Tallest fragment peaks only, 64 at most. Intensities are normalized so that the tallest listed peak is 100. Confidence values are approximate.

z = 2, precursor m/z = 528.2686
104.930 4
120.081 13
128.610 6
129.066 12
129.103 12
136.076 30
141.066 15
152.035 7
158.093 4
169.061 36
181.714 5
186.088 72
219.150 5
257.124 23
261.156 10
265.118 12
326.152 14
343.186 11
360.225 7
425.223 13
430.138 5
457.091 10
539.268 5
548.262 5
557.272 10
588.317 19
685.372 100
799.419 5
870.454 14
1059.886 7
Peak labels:
261.156	y2 +NK
360.225	y3 +V
588.317	y5 +PM
685.372	y6 +P
343.186	y6^2
799.419	y7 +N
870.454	y8 +A
186.088	b2 +GQ
257.124	b3 +A
129.103	y1-H2O
169.061	b2-NH3
158.093	a2
326.152	internal PPM
425.223	internal PPMV
539.268	internal PPMVN
Possible identities:
1) GQANPPMVNK | firm, 99%
Calculated monoisotopic mass: 1054.5230 Da
Bonds covered: 6 of 9
From protein: Aspartyl/glutamyl-tRNA(Asn/Gln) amidotransferase subunit B (gatB, O30509)
Residues the ladder does not order: G1-Q2, P6-M7, N9-K10

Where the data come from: The sample is from Bacillus subtilis subsp. subtilis str. 168. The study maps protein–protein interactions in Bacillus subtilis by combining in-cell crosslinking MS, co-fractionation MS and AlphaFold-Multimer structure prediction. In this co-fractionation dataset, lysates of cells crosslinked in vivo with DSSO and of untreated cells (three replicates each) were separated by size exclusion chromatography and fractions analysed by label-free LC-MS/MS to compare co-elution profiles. The sample: strain: 168. enzyme=trypsin. Acquisition was done on Q Exactive.